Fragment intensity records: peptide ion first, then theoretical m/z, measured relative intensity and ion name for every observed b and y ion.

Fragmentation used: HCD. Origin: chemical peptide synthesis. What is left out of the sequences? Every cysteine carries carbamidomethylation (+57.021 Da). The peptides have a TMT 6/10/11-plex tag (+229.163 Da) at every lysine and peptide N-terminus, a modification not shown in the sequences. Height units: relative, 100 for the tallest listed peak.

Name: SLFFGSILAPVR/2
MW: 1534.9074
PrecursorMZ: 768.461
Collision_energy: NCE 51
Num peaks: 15
175.119 66 y1
274.187 3 y2
317.202 100 b1
371.240 18 y3
430.286 59 b2
442.277 10 y4
555.361 4 y5
577.355 59 b3
668.445 2 y6
724.423 20 b4
781.445 33 b5
812.499 3 y8
868.477 23 b6
959.567 2 y9
981.561 2 b7

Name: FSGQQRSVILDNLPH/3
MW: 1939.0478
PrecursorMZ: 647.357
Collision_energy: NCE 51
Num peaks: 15
156.077 100 y1
253.130 22 y2
377.239 10 b1
464.271 7 b2
467.259 8 b6^2+
510.775 8 b7^2+
521.292 7 b3
560.309 7 b8^2+
616.851 4 b9^2+
649.351 10 b4
673.393 1 b10^2+
730.907 5 b11^2+
777.409 5 b5
933.510 1 b6
1232.695 2 b9

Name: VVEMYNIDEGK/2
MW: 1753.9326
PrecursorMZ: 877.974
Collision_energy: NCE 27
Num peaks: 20
329.239 100 b1
376.276 17 y1
428.307 58 b2
433.297 65 y2
557.350 67 b3
562.340 94 y3
677.367 38 y4
688.390 41 b4
790.451 14 y5
851.453 28 b5
904.494 28 y6
965.496 17 b6
1067.557 21 y7
1078.580 12 b7
1193.607 29 b8
1198.598 17 y8
1322.650 9 b9
1327.640 17 y9
1379.671 2 b10
1426.708 18 y10

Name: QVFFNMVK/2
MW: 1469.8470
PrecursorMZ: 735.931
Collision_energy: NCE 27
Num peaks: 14
358.229 100 b1
376.276 94 y1
457.297 86 b2
475.344 30 y2
604.366 49 b3
606.385 22 y3
720.428 43 y4
751.434 29 b4
865.477 18 b5
867.496 43 y5
996.517 27 b6
1014.564 66 y6
1095.586 34 b7
1113.633 57 y7

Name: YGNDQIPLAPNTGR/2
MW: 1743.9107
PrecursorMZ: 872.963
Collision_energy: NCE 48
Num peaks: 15
175.119 34 y1
232.140 14 y2
333.188 9 y3
393.234 34 b1
447.231 3 y4
450.255 16 b2
544.284 23 y5
564.298 23 b3
615.321 8 y6
679.325 100 b4
728.405 2 y7
807.383 41 b5
825.458 13 y8
920.468 7 b6
1066.600 3 y10

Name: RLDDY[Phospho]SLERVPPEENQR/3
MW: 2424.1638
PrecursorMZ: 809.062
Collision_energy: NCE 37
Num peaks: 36
175.119 36 y1
303.178 6 y2
307.695 8 b3^2+
365.208 8 b4^2+
386.271 19 b1
386.683 5 y6^2+
417.220 20 y3
435.209 25 y7^2+
486.723 4 b5^2+
499.355 6 b2
530.239 8 b6^2+
546.263 19 y4
562.794 28 y9^2+
586.781 5 b7^2+
614.382 25 b3
627.315 7 y10^2+
651.302 9 b8^2+
675.306 2 y5
683.857 3 y11^2+
727.373 4 y12^2+
772.358 23 y6
778.887 13 b10^2+
827.414 2 b11^2+
848.888 29 y13^2+
869.411 100 y7
906.402 13 y14^2+
940.461 6 b13^2+
963.915 4 y15^2+
968.480 24 y8
972.439 3 b5
1004.983 8 b14^2+
1020.457 6 y16^2+
1062.004 4 b15^2+
1126.033 5 b16^2+
1172.555 2 b7
1301.598 5 b8